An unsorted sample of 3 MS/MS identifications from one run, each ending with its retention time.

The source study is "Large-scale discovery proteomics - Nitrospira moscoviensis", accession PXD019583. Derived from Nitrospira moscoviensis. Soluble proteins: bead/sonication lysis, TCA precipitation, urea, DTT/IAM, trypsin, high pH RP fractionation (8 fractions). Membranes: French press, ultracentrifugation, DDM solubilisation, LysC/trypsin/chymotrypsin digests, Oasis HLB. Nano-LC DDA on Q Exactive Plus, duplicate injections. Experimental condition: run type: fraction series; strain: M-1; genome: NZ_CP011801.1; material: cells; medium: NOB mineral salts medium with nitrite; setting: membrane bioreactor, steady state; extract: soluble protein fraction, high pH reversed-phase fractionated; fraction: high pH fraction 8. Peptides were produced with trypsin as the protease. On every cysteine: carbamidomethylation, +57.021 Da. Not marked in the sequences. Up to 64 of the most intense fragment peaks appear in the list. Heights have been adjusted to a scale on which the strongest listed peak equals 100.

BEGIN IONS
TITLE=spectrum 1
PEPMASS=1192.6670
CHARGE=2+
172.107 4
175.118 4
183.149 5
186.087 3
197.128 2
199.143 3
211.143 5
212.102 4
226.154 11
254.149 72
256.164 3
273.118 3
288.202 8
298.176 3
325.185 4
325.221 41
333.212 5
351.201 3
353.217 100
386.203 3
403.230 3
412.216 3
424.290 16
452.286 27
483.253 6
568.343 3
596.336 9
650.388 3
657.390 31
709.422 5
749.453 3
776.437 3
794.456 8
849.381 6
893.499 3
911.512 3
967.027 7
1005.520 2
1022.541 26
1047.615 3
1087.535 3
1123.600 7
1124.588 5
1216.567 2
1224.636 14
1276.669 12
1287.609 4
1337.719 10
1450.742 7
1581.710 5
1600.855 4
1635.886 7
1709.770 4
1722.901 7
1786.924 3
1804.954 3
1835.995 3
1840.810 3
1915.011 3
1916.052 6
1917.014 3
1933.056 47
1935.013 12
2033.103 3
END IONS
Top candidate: PGVVVPLSGQLITTPMHPNISVK (prob. 99%)
Peaks accounted for:
- int PL-CO, 183.149
- int GQ, 186.087
- int VP, 197.128
- int VV, 199.143
- int PL, 211.143
- int PN, 212.102
- a3, 226.154
- b3, 254.149
- int GVV, 256.164
- int SGQ, 273.118
- int PLS, 298.176
- int PNI, 325.185
- a4, 325.221
- y3, 333.212
- b4, 353.217
- int LSGQ, 386.203
- int PNIS, 412.216
- a5, 424.290
- b5, 452.286
- int PLSGQ, 483.253
- int PLSGQL, 596.336
- y6, 657.390
- b8, 749.453
- y7-H2O, 776.437
- y7, 794.456
- y18++, 967.027
- y9-NH3, 1005.520
- y9, 1022.541
- b11, 1047.615
- y11, 1224.636
- y12, 1337.719
- y15, 1635.886
- y16, 1722.901
- y17, 1835.995
- y18, 1933.056
Elution time: 102.6 minutes

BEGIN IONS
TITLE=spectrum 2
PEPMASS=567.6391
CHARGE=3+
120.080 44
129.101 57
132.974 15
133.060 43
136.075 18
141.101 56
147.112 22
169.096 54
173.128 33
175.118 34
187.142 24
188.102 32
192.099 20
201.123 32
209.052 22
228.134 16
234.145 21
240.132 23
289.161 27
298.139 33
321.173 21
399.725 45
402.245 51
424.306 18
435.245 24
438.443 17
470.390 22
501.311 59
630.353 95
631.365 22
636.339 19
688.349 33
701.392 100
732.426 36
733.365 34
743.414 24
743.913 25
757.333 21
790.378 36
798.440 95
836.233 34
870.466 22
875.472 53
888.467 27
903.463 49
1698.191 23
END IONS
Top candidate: NTFVRN[Deamidated]GIPAEVINR (prob. 95%)
Peaks accounted for:
- imm(F), 120.080
- int PA-CO, 141.101
- int PA, 169.096
- y1, 175.118
- a2, 188.102
- int IN, 228.134
- y2, 289.161
- int PAE, 298.139
- y7++, 399.725
- y3, 402.245
- y4, 501.311
- y5, 630.353
- y6, 701.392
- b6, 733.365
- y13++, 743.414
- y13++ isotope, 743.913
- b7, 790.378
- y7, 798.440
- a8, 875.472
- b8, 903.463
Elution time: 54.2 minutes

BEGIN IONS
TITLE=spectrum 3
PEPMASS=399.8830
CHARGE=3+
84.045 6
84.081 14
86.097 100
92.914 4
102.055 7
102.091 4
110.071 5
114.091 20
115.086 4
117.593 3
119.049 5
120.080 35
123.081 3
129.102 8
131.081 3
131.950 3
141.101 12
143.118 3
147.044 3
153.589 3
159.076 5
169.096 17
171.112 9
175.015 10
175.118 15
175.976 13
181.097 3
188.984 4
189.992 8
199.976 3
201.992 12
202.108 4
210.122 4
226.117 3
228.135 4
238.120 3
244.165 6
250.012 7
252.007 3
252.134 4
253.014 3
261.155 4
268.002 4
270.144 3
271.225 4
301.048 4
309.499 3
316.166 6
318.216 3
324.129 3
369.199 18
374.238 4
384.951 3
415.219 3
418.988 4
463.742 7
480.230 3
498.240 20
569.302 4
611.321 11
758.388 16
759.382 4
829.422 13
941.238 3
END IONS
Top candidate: IGTPAFIEGHR (prob. 99%)
Peaks accounted for:
- imm(E-H2O), 84.045
- imm(L/I), 86.097
- imm(E), 102.055
- imm(H), 110.071
- imm(F), 120.080
- int GT-CO, 131.081
- int PA-CO, 141.101
- a2, 143.118
- int GT, 159.076
- int PA, 169.096
- b2, 171.112
- y1, 175.118
- a3, 244.165
- int TPA-H2O, 252.134
- int TPA, 270.144
- y8+++, 309.499
- int PAF, 316.166
- int EGH, 324.129
- y3, 369.199
- y7++, 415.219
- y8++, 463.742
- y4-H2O, 480.230
- y4, 498.240
- b6-H2O, 569.302
- y5, 611.321
- y6, 758.388
- y7, 829.422
Elution time: 36.4 minutes